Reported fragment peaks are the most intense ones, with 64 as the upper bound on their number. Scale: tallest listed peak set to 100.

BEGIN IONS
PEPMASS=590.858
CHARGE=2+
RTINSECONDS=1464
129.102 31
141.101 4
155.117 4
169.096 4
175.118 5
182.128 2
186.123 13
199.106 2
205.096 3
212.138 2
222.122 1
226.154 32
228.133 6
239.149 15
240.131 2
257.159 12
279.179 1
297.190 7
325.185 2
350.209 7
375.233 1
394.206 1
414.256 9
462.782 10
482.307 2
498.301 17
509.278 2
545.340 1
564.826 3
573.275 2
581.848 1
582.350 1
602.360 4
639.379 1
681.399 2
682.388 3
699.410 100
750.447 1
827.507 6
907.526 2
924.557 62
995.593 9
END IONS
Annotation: 169.096 b2-17; 175.118 y1; 186.123 b2; 226.154 int. PK; 228.133 int. GGL; 239.149 b3-18; 240.131 b3-17; 257.159 b3; 297.190 int. KAP; 325.185 int. PGGL; 350.209 y7(2+); 375.233 y3; 414.256 y8(2+); 462.782 y9(2+); 482.307 b5; 498.301 y10(2+); 545.340 y5; 581.848 parent-18(2+); 582.350 parent-17(2+); 602.360 y6; 681.399 y7-18; 682.388 y7-17; 699.410 y7; 827.507 y8; 907.526 y9-17; 924.557 y9; 995.593 y10
Candidate: GKAPKPGGLSLR (99%)
PTMs: none | Backbone bonds with an ion: 8 of 11 | Protein match: Carbohydrate sulfotransferase 14 (CHST14, Q8NCH0) | Residues: 85-96 | Organism: Homo sapiens | Precursor neutral mass: 1179.701 Da | Residues whose order the peaks leave open: G1-K2, G8-L9, S10-L11

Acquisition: Sample source (organism): Homo sapiens. The proteins were cleaved with trypsin. Fragmentation mode: HCD.